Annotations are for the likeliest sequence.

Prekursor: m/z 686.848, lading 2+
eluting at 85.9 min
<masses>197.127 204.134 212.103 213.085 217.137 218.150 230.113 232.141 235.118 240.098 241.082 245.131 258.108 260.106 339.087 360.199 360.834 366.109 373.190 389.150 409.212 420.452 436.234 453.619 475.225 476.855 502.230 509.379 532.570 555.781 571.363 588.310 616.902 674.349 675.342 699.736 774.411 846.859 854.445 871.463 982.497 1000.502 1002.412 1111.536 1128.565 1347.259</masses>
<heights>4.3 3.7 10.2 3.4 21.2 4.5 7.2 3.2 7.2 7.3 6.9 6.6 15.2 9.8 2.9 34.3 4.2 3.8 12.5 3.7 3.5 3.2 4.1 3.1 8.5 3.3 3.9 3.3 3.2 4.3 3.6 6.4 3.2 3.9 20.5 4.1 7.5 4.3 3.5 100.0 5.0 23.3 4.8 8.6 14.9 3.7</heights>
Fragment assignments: y2 at 232.141 | y4 at 360.199 | y5 at 475.225 | y6 at 588.310 | y7 at 675.342 | y8 at 774.411 | y9 at 871.463 | y9^2 at 436.234 | y10 at 1000.502 | y11 at 1128.565 | b2 at 245.131 | b3 at 373.190 | b4 at 502.230 | y10-18 at 982.497 | y11-17 at 1111.536 | y11-18^2 at 555.781 | a2 at 217.137 | int(PV) at 197.127 | int(QE-28) at 230.113 | int(QE-18) at 240.098 | int(QE) at 258.108 | int(MQ) at 260.106 | int(MQE) at 389.150
Shortlist: {"IMQEPVSIDGAGR": 0.99}
Mods: none
Chemical formula: C57H97N17O20S
Theoretical neutral mass: 1371.6816 Da
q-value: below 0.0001
Neutral mass: 1371.681 Da

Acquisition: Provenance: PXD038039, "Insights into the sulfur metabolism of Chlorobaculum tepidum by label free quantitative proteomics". organism=Chlorobaculum tepidum TLS. Sample conditions: material: whole cell lysate; time: 40 hours post incubation. Proteolysis was carried out with trypsin. The technique used to fragment the peptides was HCD.